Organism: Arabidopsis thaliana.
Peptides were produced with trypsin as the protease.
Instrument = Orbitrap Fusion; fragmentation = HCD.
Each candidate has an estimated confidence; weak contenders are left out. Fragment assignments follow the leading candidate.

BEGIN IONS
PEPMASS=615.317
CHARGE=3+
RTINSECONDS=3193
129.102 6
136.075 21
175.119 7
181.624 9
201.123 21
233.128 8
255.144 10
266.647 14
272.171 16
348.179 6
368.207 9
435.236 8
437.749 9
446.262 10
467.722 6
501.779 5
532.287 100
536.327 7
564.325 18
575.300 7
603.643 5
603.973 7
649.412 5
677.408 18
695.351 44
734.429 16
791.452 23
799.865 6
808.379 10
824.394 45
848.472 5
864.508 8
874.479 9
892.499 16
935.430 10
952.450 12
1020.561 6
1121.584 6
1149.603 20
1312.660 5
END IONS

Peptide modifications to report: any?
No, none.

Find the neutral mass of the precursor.
From (m/z − 1.00728) × 3 we get 1842.929 Da.

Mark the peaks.
y1 +R (175.119) | y2 +P (272.171) | y3 +Y (435.236) | y4 +P (532.287) | y4++ (266.647) | y5 +Y (695.351) | y5++ (348.179) | y6 +E (824.394) | y7 +Q (952.450) | b3 +NPR (368.207) | b5 +PV (564.325) | b6 +L (677.408) | b7 +G (734.429) | b8 +G (791.452) | b9 +T (892.499) | b10 +Q (1020.561) | b11 +E (1149.603) | b11++ (575.300) | b12 +Y (1312.660) | y2-NH3 (255.144) | y7-NH3 (935.430) | y7-H2O++ (467.722) | b9-H2O++ (437.749) | b10-H2O++ (501.779) | a5 (536.327) | a6 (649.412) | a9 (864.508) | Imm-Y (136.075)

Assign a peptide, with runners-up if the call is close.
NPRPVLGGTQEYPYPR
Confidence: 0.99
Alternatives: none close

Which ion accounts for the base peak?
That's y4 at m/z 532.287, in other words the last 4 residues (PYPR), charge 1+.

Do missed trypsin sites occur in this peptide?
It has none.

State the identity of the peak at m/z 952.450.
The peak at m/z 952.450 is assigned to y7, which represents the last 7 residues (QEYPYPR), charge 1+.